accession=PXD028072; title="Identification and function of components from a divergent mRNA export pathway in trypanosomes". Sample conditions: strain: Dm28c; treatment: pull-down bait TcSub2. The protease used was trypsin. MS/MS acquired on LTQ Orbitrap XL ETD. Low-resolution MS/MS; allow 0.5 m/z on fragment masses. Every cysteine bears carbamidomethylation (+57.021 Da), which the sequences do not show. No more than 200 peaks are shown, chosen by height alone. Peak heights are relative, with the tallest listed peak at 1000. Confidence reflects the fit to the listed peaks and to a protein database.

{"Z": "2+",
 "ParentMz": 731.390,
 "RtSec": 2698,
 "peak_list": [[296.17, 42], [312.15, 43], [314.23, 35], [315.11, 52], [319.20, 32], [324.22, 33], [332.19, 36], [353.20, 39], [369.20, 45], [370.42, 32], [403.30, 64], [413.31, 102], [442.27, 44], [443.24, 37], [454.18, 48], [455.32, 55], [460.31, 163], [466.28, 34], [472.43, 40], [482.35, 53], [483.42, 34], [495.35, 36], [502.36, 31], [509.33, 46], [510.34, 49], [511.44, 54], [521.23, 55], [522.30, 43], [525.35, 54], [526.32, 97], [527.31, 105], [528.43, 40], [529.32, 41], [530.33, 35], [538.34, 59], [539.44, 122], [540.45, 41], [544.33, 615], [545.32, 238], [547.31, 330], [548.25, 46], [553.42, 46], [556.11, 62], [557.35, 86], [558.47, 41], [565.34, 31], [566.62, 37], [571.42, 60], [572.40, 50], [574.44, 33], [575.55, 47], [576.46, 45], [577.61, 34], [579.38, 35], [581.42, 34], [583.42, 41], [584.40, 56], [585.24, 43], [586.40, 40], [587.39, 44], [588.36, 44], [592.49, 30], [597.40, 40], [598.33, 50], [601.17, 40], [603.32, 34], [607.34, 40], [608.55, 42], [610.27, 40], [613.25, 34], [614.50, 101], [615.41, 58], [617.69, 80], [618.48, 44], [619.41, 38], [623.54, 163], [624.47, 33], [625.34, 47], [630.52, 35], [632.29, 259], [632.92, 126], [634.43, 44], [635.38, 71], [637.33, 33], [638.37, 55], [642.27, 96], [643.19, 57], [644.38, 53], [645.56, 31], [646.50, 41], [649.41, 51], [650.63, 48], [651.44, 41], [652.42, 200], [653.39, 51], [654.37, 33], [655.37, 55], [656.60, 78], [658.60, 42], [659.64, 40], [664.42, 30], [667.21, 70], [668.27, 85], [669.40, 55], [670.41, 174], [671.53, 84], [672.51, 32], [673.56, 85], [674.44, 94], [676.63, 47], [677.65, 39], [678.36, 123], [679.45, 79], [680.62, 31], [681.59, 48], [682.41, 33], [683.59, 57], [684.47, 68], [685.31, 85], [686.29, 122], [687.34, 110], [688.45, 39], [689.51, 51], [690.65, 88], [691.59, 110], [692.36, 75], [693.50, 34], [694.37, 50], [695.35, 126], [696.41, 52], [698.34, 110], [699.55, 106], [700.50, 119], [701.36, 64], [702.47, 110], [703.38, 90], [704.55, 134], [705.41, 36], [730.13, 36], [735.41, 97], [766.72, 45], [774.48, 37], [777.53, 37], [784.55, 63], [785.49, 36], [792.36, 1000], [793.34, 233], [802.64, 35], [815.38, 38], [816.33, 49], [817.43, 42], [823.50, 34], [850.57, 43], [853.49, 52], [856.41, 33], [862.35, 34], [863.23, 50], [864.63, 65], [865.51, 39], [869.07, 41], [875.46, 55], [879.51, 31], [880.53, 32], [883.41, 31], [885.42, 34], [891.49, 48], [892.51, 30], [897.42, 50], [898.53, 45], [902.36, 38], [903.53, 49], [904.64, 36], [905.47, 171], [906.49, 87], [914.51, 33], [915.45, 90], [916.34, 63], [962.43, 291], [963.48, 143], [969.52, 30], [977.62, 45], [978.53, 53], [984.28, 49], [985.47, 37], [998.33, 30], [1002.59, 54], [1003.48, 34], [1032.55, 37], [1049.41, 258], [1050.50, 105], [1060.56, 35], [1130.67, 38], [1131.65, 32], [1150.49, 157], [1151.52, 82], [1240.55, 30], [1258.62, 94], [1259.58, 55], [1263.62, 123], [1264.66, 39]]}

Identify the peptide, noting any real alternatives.
VVLTSGLGGMSGAQGK
Estimated probability: 0.99

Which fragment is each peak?
y3 332.19
y4 403.30
b4 413.31
y5 460.31
y6 547.31
y6 13C 548.25
b6 557.35
b6 13C 558.47
y14²⁺ 632.29
b7-H2O 652.42
b7-H2O 13C 653.39
b7 670.41
b7 13C 671.53
y7 678.36
y8 735.41
b9 784.55
b9 13C 785.49
y9 792.36
y9 13C 793.34
y10 905.47
y10 13C 906.49
b10 915.45
b10 13C 916.34
y11 962.43
y11 13C 963.48
b11 1002.59
b11 13C 1003.48
y12 1049.41
y12 13C 1050.50
b13 1130.67
b13 13C 1131.65
y13 1150.49
y13 13C 1151.52
b14 1258.62
b14 13C 1259.58
y14 1263.62
y14 13C 1264.66

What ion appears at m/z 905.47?
m/z 905.47 is labelled y10, which refers to the last 10 residues (LGGMSGAQGK), charge 1+.

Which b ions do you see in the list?
b4, b6, b7, b9, b10, b11, b13 and b14.